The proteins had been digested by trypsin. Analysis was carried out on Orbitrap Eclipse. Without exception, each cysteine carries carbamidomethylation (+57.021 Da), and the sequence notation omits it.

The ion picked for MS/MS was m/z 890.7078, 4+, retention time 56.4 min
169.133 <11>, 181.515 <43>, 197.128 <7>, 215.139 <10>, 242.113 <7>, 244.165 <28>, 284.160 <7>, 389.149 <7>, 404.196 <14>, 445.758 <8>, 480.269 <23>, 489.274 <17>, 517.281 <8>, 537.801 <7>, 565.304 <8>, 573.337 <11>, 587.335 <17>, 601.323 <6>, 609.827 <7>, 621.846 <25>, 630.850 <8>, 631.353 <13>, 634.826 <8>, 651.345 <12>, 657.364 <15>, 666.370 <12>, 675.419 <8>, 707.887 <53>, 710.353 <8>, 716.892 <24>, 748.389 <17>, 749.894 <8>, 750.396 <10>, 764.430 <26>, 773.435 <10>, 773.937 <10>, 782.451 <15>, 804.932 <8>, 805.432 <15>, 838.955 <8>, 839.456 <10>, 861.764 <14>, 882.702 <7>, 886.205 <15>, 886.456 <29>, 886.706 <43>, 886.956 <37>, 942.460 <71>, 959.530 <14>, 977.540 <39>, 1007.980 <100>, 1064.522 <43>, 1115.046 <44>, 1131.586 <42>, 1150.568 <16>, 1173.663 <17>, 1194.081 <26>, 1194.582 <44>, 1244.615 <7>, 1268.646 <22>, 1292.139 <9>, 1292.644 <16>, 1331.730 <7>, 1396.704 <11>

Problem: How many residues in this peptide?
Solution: 31 amino acid residues.

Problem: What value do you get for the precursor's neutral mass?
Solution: M = (m/z − 1.00728) × 4 = 3558.802 Da.

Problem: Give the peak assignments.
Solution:
m/z 244.165: y2
m/z 404.196: y3
m/z 517.281: y4
m/z 1131.586: y9
m/z 1268.646: y10
m/z 634.826: y10^2
m/z 1396.704: y11
m/z 748.389: y12^2
m/z 804.932: y13^2
m/z 942.460: y15^2
m/z 1007.980: y16^2
m/z 1064.522: y17^2
m/z 1115.046: y18^2
m/z 1150.568: y19^2
m/z 1194.081: y20^2
m/z 1292.139: y22^2
m/z 861.764: y22^3
m/z 675.419: b6
m/z 445.758: b8^2
m/z 977.540: b9
m/z 489.274: b9^2
m/z 537.801: b10^2
m/z 1173.663: b11
m/z 587.335: b11^2
m/z 630.850: b12^2
m/z 1331.730: b13
m/z 666.370: b13^2
m/z 716.892: b14^2
m/z 773.435: b15^2
m/z 838.955: b16^2
m/z 959.530: b9-18
m/z 480.269: b9-18^2
m/z 621.846: b12-18^2
m/z 657.364: b13-18^2
m/z 707.887: b14-18^2
m/z 764.430: b15-18^2
m/z 886.205: precursor-18^4
m/z 886.456: precursor-17^4
m/z 169.133: internal PV-28
m/z 197.128: internal PV
m/z 215.139: internal LT
m/z 284.160: internal SPV
m/z 389.149: internal CDL
m/z 631.353: b12^2 13C
m/z 773.937: b15^2 13C
m/z 805.432: y13^2 13C
m/z 839.456: b16^2 13C
m/z 886.706: precursor-17^4 13C
m/z 886.956: precursor-17^4 13C2
m/z 1194.582: y20^2 13C
m/z 1292.644: y22^2 13C

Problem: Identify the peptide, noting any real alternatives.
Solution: LPLTLHNTSPVSATLMCDLVQHPEFQLLCPK, 99%

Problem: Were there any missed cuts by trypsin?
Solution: No missed sites.

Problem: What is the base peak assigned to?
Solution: You are looking at y16^2 at m/z 1007.980, which corresponds to the last 16 residues (MCDLVQHPEFQLLCPK), charge 2+.

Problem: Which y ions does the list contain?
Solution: y2, y3, y4, y9, y10, y11, y12, y13, y15, y16, y17, y18, y19, y20 and y22.

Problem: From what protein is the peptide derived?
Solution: Calponin-homology (CH) domain-containing protein (CHLRE_17g704300v5, A0A2K3CP55), residues 982 to 1012.